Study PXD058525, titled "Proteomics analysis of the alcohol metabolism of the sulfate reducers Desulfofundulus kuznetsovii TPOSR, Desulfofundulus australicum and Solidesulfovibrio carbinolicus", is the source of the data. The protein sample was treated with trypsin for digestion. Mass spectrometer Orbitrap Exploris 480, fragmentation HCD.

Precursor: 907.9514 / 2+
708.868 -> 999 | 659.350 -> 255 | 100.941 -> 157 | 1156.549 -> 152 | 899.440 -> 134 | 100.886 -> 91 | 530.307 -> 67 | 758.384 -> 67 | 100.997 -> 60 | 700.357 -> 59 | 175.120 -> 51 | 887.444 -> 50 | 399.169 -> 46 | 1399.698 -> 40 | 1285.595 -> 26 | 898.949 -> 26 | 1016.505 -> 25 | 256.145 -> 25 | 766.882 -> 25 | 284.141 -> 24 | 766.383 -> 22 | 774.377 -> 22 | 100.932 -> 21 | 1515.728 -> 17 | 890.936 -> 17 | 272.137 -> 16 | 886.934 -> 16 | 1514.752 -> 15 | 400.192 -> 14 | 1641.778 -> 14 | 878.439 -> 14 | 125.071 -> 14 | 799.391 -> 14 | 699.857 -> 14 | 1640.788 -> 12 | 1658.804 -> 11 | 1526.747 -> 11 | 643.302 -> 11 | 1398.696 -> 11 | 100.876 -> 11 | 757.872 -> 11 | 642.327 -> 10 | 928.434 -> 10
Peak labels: 175.120 y1 +R | 530.307 y4 +LQN | 659.350 y5 +E | 774.377 y6 +D | 1016.505 y8 +EL | 708.868 y11(2+) +PFR | 766.383 y12(2+) +D | 284.141 b2 +PW | 399.169 b3 +D | 799.391 b6 +PFR | 928.434 b7 +E | 1156.549 b9 +LD | 1285.595 b10 +E | 643.302 b10(2+) | 1526.747 b12 +LQ | 1640.788 b13 +N | 272.137 y2-17 | 400.192 y3-17 | 642.327 y5-17 | 1399.698 y11-17 | 699.857 y11-18(2+) | 700.357 y11-17(2+) | 757.872 y12-17(2+) | 256.145 a2 | 898.949 prec-18(2+) | 899.440 prec-17(2+) | 758.384 int. PFRELD | 766.882 y12(2+) isotope | 1641.778 b13 isotope
Peptide call: PWDPFRELDELQNR
ID confidence: firm
Next best: none
PTMs: none | Chemical formula: C81H119N23O25 | Calculated monoisotopic mass: 1813.8747 Da | Mass error: +7.4 ppm | Explained intensity: 81% | Cleavages seen: 9 of 13 | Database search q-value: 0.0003 | Precursor neutral mass: 1813.888 Da | Peptide ends: one end was not made by the enzyme